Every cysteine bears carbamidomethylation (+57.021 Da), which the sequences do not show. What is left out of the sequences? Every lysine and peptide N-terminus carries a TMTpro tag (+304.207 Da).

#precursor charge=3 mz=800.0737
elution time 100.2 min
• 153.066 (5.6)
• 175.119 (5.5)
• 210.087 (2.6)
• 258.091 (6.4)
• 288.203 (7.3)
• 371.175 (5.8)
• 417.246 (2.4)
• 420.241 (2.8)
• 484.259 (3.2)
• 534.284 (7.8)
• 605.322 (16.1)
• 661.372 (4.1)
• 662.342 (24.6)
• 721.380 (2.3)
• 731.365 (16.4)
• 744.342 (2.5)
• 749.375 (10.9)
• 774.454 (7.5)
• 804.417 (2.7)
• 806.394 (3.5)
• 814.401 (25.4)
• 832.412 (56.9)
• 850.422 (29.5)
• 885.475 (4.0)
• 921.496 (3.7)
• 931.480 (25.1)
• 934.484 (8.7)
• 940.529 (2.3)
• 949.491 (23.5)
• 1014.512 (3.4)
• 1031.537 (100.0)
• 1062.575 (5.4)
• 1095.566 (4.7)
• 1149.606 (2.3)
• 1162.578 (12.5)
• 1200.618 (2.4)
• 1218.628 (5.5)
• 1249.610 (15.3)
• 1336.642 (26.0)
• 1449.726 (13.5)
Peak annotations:
175.119,y1 +R
288.203,y2 +L
417.246,y3 +E
661.372,y5 +LM
774.454,y6 +L
934.484,y7 +C
1031.537,y8 +P
1162.578,y9 +M
1249.610,y10 +S
1336.642,y11 +S
1449.726,y12 +L
420.241,b1 +D
534.284,b3 +GG
605.322,b4 +A
662.342,b5 +G
749.375,b6 +S
850.422,b7 +T
949.491,b8 +V
1062.575,b9 +L
1149.606,b10 +S
1014.512,y8-NH3
731.365,b6-H2O
832.412,b7-H2O
931.480,b8-H2O
1218.628,b11-H2O
721.380,a6
921.496,a8
258.091,int. PC
371.175,int. PCL
484.259,int. PCLL
744.342,int. PCLLME
Peptide: DGGAGSTVLSSMPCLLMELR
Assignment confidence: 99%
Mods: only the fixed ones; Monoisotopic mass: 2397.2027 Da; Explained intensity: 90%; Bond coverage: 17 of 19; Species: Rattus norvegicus; Observed mass: 2397.199 Da; Order not shown by the fragments: L16-M17

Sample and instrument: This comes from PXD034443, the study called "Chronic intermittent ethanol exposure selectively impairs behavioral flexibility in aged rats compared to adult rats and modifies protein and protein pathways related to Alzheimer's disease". Sample: Rattus norvegicus. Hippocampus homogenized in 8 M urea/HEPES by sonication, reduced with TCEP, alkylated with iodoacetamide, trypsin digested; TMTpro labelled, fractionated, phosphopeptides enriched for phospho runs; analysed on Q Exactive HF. The proteins underwent trypsin digestion. Measurements were performed with Q Exactive HF as the instrument.